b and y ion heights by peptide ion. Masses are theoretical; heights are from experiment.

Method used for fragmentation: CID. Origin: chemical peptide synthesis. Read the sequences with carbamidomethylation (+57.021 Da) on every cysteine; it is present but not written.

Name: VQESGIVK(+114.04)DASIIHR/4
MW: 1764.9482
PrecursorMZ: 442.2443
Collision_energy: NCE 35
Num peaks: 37
156.5926 5 y2++
175.1190 9 y1
213.1346 15 y3++
228.1343 28 b2
269.6766 9 y4++
271.1522 2 y7+++
312.1779 37 y2
313.1927 10 y5++
348.7112 26 y6++
351.8648 30 y8+++
357.1768 11 b3
384.8876 100 y9+++
406.2247 37 y7++
422.5823 34 y10+++
425.2619 76 y3
470.6002 28 y12+++
478.2640 6 b8++
501.2303 34 b5
513.6144 38 y13+++
527.2936 65 y8++
531.2861 7 b14+++
535.7775 4 b9++
538.3460 15 y4
556.3005 39 y14+++
571.2960 5 b10++
576.8278 70 y9++
614.3144 35 b6
614.8120 26 b11++
625.3780 11 y5
633.3699 4 y10++
661.8806 17 y11++
671.3541 5 b12++
696.4152 8 y6
705.3966 8 y12++
713.3828 13 b7
769.9179 1 y13++
811.4421 3 y7

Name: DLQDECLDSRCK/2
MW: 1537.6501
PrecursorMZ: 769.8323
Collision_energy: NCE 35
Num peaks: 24
229.1183 2 b2
307.1435 5 y2
357.1768 4 b3
463.2446 5 y3
469.7128 4 y7++
472.2038 8 b4
534.2341 21 y8++
550.2766 68 y4
591.7476 15 y9++
601.2464 8 b5
616.7642 2 b10++
655.7768 20 y10++
665.3035 25 y5
712.3188 100 y11++
761.2770 47 b6
778.3876 9 y6
874.3611 6 b7
938.4183 33 y7
989.3881 10 b8
1067.4608 32 y8
1182.4878 27 y9
1232.5212 8 b10
1310.5464 3 y10
1392.5519 4 b11

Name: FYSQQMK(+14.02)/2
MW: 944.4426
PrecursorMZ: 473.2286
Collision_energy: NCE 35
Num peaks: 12
161.1284 2 y1
292.1689 3 y2
311.1390 28 b2
318.1627 1 y5++
398.1711 3 b3
399.6944 2 y6++
420.2275 3 y3
548.2861 5 y4
635.3181 100 y5
654.2882 1 b5
785.3287 2 b6
798.3815 5 y6